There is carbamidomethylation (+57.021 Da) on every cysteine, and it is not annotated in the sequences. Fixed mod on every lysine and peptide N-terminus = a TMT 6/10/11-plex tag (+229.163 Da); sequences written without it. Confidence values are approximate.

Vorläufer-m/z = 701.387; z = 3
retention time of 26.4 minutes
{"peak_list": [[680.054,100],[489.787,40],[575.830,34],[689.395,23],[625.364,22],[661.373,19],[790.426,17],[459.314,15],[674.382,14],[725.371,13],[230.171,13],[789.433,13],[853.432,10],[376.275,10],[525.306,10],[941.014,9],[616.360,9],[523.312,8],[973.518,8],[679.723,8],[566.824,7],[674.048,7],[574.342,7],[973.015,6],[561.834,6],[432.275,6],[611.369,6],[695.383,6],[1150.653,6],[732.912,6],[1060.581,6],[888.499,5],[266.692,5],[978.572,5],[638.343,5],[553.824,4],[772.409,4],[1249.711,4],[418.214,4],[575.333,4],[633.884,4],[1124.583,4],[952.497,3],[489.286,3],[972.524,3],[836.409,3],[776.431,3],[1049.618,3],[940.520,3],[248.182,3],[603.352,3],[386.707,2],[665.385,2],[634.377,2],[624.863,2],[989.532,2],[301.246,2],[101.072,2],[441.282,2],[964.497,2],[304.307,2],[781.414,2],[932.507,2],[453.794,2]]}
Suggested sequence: KFEDATVQSDM[Oxidation]K, probability 99%
Modifications: oxidation on M11
Calculated monoisotopic mass: 2101.1334 Da
Explained intensity: 77%
Bond coverage: 9 of 11
Precursor neutral mass: 2101.139 Da
Peak annotations:
ion	m/z
Imm-Q	101.072
tag ion	230.171
y1+	376.275
y5-H2O++	418.214
b3++	432.275
y2-CH4SO+	459.314
b4++	489.787
y2+	523.312
b5++	525.306
b6-H2O++	566.824
y3-CH4SO+	574.342
b6++	575.830
b7-H2O++	616.360
b7++	625.364
y3+	638.343
y4-CH4SO+	661.373
prec-CH4SO+++	680.054
b8++	689.395
prec-H2O+++	695.383
y4+	725.371
b9++	732.912
b10-H2O++	781.414
y5-CH4SO+	789.433
b10++	790.426
y5-NH3+	836.409
y5+	853.432
y6-CH4SO+	888.499
y6+	952.497
b4+	978.572
y8-CH4SO+	1060.581
y8+	1124.583
b6+	1150.653
b7+	1249.711

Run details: The sample was taken from Rattus norvegicus. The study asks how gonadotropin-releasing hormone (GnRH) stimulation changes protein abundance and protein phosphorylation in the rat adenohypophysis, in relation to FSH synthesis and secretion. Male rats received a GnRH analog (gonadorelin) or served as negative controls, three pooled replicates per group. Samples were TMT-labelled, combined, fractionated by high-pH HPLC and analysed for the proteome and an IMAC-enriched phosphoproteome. Experimental condition: material: adenohypophysis; multiplexed conditions: negative control and GnRH (gonadorelin) treated. Digestion was done with trypsin. Peptides were fragmented with HCD and the spectra were recorded on Q Exactive HF.